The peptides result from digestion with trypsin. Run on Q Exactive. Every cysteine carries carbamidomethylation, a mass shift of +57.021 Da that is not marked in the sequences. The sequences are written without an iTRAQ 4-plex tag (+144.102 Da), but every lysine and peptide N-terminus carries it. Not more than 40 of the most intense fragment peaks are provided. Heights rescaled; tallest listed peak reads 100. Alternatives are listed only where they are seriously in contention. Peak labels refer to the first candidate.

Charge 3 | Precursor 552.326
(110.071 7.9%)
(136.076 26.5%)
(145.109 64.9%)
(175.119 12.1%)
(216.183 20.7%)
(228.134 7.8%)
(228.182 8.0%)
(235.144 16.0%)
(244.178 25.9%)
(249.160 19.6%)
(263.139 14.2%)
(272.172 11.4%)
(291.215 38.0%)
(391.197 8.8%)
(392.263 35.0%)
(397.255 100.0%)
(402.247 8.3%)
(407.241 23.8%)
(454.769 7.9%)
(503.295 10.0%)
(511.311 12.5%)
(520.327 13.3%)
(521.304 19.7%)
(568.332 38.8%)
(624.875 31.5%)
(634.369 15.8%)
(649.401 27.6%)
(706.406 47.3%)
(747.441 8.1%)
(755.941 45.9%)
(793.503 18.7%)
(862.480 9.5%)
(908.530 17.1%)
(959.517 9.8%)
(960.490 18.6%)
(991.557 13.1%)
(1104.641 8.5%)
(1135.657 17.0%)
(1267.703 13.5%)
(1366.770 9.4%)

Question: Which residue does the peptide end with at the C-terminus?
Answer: Residue: lysine (K).

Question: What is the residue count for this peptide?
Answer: Residues: 10.

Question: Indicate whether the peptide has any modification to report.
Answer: No modifications to list.

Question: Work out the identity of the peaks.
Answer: {"291.215": "y1 +K", "392.263": "y2 +T", "521.304": "y3 +E", "793.503": "y4 +K", "397.255": "y4++", "908.530": "y5 +D", "454.769": "y5++", "511.311": "y6++ +L", "1135.657": "y7 +N", "568.332": "y7++", "624.875": "y8++ +I", "706.406": "y9++ +Y", "244.178": "b1 +V", "407.241": "b2 +Y", "520.327": "b3 +I", "634.369": "b4 +N", "862.480": "b6 +LD", "503.295": "y3-H2O", "216.183": "a1", "228.134": "internal-IN", "391.197": "internal-YIN", "402.247": "internal-KE", "136.076": "Imm-Y", "145.109": "cleaved tag"}

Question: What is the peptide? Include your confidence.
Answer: VYINLDKETK
Certainty: 0.99
Next best: none

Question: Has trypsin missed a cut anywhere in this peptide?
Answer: The enzyme failed to cut after K7, giving a count of 1.